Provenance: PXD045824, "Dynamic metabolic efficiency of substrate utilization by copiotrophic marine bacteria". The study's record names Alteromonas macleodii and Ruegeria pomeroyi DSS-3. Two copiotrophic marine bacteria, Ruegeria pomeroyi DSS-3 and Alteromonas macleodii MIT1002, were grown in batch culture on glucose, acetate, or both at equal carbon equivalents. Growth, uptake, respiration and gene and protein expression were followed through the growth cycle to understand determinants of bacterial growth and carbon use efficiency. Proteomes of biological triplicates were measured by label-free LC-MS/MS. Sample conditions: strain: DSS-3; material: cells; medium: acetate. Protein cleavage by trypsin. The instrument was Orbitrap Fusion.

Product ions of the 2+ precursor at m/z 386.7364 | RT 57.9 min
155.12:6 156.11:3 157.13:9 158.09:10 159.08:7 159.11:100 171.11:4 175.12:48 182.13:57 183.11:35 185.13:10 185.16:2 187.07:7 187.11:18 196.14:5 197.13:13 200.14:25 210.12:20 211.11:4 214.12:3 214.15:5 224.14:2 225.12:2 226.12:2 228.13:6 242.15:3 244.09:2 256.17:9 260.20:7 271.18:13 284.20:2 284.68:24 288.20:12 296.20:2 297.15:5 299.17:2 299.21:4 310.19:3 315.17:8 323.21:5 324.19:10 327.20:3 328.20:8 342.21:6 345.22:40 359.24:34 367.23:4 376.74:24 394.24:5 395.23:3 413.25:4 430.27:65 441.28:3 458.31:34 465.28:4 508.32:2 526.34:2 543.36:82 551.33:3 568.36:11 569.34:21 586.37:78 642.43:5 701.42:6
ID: SVQIGIR, 0.99
Mass error: -2.6 ppm | Share of listed intensity explained: 43% | Bonds covered: 5 of 6 | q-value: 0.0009 | Source protein: Agmatinase (speB-3, Q5LQM1) | Position in protein: 197-203 | Organism: Ruegeria pomeroyi | Order taken from the database: S1-V2
Fragment matches: y1-NH3 = 158.09; a2 = 159.11; int(IG) = 171.11; y1 = 175.12; b2 = 187.11; int(QI-CO) = 214.15; int(QI) = 242.15; y2-NH3 = 271.18; int(IGI) = 284.20; y2 = 288.20; b3-H2O = 297.15; int(QIG) = 299.17; b3 = 315.17; y3-NH3 = 328.20; y3 = 345.22; y4-NH3 = 441.28; y4 = 458.31; y5-NH3 = 569.34; y5 = 586.37
Likely co-fragmented peptide: QVLAAIR (2+, m/z 385.75): b2 = 228.13; y3 = 359.24; y4 = 430.27; y5 = 543.36; y6 = 642.43